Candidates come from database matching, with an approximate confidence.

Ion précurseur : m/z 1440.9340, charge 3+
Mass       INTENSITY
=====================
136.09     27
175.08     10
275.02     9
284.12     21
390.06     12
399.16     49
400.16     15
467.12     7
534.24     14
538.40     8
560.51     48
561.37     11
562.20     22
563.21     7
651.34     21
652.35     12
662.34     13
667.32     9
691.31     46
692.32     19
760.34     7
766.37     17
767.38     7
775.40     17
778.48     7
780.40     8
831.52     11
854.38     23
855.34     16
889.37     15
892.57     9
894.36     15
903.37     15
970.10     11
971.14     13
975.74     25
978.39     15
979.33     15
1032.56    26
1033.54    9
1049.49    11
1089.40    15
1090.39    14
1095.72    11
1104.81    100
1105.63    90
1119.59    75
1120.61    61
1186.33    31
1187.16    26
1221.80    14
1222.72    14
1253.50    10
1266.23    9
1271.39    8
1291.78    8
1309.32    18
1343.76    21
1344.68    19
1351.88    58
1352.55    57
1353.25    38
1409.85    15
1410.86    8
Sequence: [Acetyl]-SYPADDYESEAAYDPYAYPGDYDMHTGDPKQDLAYER
Confidence: 0.90
Formula: C191H258N44O70S
Share of listed intensity explained: 48%
Bonds covered: 17 of 36
From protein: Eukaryotic translation initiation factor 3 subunit L (Eif3l, Q8QZY1)
Residues: 2-38
Peak labels:
- 136.09: immonium Y
- 175.08: y1
- 275.02: b2-H2O
- 390.06: b3
- 467.12: y3
- 538.40: y4
- 560.51: y9(2+)
- 651.34: y5
- 691.31: b6
- 692.32: b6 isotope
- 766.37: y6
- 767.38: y6 isotope
- 854.38: b7
- 855.34: b7 isotope
- 894.36: y7
- 970.10: y16(2+)
- 1095.72: y19-H2O(2+)
- 1104.81: y19(2+)
- 1119.59: y9
- 1120.61: y9 isotope
- 1186.33: y20(2+)
- 1221.80: y21(2+)
- 1291.78: y11
- 1343.76: y35(3+)
- 1351.88: y23(2+)

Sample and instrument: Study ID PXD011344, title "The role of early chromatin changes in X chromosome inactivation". The analysed material came from Mus musculus. The protease used was trypsin. Instrument = Orbitrap Fusion; fragmentation = HCD. The fragment scans are low resolution (about ±0.5 m/z).